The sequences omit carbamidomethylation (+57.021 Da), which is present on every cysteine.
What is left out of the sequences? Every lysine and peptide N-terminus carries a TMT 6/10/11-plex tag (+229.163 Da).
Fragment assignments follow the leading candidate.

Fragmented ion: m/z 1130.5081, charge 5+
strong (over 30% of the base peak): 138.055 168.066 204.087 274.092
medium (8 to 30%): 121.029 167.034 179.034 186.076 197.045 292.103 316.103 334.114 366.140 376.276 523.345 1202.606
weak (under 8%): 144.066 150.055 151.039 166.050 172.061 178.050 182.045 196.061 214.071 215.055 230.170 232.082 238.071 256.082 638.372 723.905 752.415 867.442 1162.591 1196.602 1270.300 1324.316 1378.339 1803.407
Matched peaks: 376.276 is y1 +K, 523.345 is y2 +F, 638.372 is y3 +D, 752.415 is y4 +N, 867.442 is y5 +D, 1196.602 is y8 +DTI, 723.905 is b8²⁺, 138.055 is HexNAc fragment oxonium, 144.066 is HexNAc fragment oxonium, 168.066 is HexNAc-2H2O oxonium, 186.076 is HexNAc-H2O oxonium, 204.087 is HexNAc oxonium, 274.092 is NeuAc-H2O oxonium, 292.103 is NeuAc oxonium, 366.140 is HexHexNAc oxonium, 1202.606 is Y1³⁺, 1270.300 is Y2³⁺, 1324.316 is Y3³⁺, 1378.339 is Y4³⁺, 1803.407 is Y1²⁺, 230.170 is intact tag
Best candidate: GHHYLHKDEN(HexNAc5Hex4NeuAc2)DTLTSDTIDNDFK (good)
Modified residues: an N-glycan of composition HexNAc5Hex4NeuAc2 on N10; Chemical formula: C226[13C]12H370N43[15N]3O110; Monoisotopic mass: 5647.5086 Da; Error: -0.8 ppm; Matched intensity: 81%; Protein: Hemopexin (hpxa, A0A669C9W7); Protein positions: 382-404; Organism: Oreochromis niloticus; Order not fixed by the main ion series: G1-D8, E9-S15, D16-I18

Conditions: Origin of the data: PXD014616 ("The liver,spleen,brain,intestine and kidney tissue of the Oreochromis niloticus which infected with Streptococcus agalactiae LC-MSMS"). Taxonomy: Oreochromis niloticus niloticus. The sample: fraction: 5. Enzymatic digestion was performed using trypsin. Peptides were fragmented with HCD and the spectra were recorded on Q Exactive.